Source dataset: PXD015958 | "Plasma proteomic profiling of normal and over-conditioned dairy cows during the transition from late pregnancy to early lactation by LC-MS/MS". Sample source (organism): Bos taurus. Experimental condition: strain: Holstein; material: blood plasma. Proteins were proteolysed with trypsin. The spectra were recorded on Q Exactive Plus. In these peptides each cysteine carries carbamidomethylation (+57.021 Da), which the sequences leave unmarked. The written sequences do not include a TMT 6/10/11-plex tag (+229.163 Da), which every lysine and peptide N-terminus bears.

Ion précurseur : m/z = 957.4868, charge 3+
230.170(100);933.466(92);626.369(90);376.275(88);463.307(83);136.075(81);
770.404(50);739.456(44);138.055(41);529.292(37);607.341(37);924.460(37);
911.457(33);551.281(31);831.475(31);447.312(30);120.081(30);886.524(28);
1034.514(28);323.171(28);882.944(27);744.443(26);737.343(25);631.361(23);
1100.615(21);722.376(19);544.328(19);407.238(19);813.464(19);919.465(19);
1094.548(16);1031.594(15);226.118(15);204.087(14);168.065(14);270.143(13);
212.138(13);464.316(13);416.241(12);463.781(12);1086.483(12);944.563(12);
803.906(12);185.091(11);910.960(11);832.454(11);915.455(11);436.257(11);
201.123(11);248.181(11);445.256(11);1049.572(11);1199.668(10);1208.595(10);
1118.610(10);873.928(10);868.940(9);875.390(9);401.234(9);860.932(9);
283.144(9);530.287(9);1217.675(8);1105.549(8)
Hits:
* SQVSLSLSSVTTEDTATYYCAK with an M+1 precursor, high
Modifications: only the fixed ones | Molecular formula: C118[13C]8H203N27[15N]2O44S | Backbone bonds with an ion: 14 of 21 | Order not fixed by the main ion series: S1-Q2, S9-T15
Peaks accounted for: 230.170 (intact tag), 933.466 (y5), 376.275 (y1), 136.075 (immonium Y), 770.404 (y4), 607.341 (y3), 831.475 (b6), 447.312 (y2), 1034.514 (y6), 744.443 (b5), 631.361 (b4), 1100.615 (b9-18), 544.328 (b3), 813.464 (b6-18), 1031.594 (b8), 944.563 (b7), 445.256 (b2), 1199.668 (b10-18), 1105.549 (y7)
Further peaks fit a co-eluting peptide: NGQPESEDKYGTTPPQLDADSSYFLYSK, charge 4, m/z 956.98; its peaks: 401.234 (b2), 463.307 (y2), 529.292 (b3), 626.369 (y3), 739.456 (y4), 886.524 (y5), 1086.483 (b8)